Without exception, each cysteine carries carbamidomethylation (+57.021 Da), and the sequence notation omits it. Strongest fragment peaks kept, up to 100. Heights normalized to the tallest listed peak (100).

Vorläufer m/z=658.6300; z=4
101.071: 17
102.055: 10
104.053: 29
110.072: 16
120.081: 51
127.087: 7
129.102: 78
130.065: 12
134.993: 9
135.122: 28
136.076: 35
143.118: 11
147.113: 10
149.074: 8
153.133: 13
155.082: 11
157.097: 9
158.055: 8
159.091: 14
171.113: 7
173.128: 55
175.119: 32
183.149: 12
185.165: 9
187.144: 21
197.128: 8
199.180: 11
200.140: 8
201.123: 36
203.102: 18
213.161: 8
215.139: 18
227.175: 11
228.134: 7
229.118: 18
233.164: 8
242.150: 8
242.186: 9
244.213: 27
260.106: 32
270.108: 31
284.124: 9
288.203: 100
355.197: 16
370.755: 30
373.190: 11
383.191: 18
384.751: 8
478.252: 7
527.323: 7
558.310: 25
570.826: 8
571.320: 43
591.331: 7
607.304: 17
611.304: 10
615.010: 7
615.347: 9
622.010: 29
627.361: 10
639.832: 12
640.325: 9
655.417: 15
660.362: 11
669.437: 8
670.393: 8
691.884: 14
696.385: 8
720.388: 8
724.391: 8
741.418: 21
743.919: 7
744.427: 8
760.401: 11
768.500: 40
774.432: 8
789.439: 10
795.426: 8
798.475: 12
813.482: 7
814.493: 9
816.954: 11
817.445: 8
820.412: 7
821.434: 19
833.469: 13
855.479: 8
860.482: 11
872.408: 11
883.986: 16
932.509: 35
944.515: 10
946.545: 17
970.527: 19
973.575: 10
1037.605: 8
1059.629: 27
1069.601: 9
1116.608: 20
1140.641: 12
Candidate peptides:
1) IKAKDIVPGDIVEIAVGDKVPADIR - 99%
Chemical formula: C118H203N31O36 | Explained intensity: 33% | Protein match: Sarcoplasmic/endoplasmic reticulum calcium ATPase 2 (ATP2A2, P16615) | Location: 140-164 | Protein's organism: Homo sapiens
Annotation: 175.119 (y1), 288.203 (y2), 571.320 (y5), 670.393 (y6), 798.475 (y7), 970.527 (y9), 1069.601 (y10), 1140.641 (y11), 570.826 (y11^2), 627.361 (y12^2), 691.884 (y13^2), 741.418 (y14^2), 855.479 (y16^2), 883.986 (y17^2), 932.509 (y18^2), 622.010 (y18^3), 242.186 (b2), 669.437 (b6), 768.500 (b7), 384.751 (b7^2), 1037.605 (b10), 789.439 (y15-NH3^2), 228.134 (int(AVG)), 270.108 (int(PGD)), 284.124 (int(PAD)), 383.191 (int(PGDI)), 611.304 (int(PGDIVE)), 102.055 (immonium E)

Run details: Sample: Homo sapiens. The peptides come from proteins digested with trypsin. The method of fragmentation was HCD.